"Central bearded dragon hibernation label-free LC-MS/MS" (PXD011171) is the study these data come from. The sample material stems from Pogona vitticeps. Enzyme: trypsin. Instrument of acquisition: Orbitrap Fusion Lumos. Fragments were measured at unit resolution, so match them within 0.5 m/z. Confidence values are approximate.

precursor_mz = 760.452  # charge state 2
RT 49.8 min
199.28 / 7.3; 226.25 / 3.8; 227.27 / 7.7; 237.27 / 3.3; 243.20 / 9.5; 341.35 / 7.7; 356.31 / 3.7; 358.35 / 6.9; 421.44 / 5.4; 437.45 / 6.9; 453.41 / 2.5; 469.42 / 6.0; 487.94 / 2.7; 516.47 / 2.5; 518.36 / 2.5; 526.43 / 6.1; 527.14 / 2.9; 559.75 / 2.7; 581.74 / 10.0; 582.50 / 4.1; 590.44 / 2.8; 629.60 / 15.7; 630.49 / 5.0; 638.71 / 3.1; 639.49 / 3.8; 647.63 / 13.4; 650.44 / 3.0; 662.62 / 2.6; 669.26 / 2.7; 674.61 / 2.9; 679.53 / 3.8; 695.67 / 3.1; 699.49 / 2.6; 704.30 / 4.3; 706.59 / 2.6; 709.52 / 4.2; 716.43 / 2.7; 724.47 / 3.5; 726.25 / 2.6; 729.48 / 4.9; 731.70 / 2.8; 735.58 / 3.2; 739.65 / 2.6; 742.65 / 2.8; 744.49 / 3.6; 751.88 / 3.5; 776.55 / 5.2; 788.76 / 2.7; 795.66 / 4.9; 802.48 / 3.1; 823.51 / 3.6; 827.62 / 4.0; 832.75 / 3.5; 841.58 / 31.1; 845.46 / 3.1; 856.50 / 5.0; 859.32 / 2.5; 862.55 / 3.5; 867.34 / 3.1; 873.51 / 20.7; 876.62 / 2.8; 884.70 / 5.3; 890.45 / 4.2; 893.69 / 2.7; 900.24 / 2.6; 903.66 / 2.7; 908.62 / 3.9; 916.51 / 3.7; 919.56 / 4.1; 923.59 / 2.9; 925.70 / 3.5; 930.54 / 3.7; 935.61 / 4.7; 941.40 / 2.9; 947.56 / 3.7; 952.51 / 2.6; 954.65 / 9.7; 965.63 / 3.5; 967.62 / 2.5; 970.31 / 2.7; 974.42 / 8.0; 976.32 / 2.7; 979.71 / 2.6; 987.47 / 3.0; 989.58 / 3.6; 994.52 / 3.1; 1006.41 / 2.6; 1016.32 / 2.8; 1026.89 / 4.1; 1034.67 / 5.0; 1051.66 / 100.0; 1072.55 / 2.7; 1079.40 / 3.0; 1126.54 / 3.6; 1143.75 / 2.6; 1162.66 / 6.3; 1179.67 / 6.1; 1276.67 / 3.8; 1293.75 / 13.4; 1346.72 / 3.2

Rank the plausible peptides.
1. LINQPLPDLKNVR 0.99

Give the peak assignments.
y4 = 516.47; y5 = 629.60; y6 = 744.49; y7 = 841.58; y8 = 954.65; y9 = 1051.66; y10 = 1179.67; y11 = 1293.75; y11++ = 647.63; b2 = 227.27; b3 = 341.35; b4 = 469.42; b6 = 679.53; b7 = 776.55; y7-H2O = 823.51; y9-NH3 = 1034.67; b8-H2O = 873.51; a2 = 199.28; y5 M+1 = 630.49

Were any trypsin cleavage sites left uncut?
1 in total, after K10.

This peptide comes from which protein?
Microtubule-associated protein (MAP2, A0A6J0SJ26), residues 1786 to 1798.

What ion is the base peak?
m/z 1051.66 is y9: the last 9 residues (PLPDLKNVR), charge 1+.

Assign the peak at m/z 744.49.
At m/z 744.49 the ion is y6, which denotes the last 6 residues (DLKNVR), charge 1+.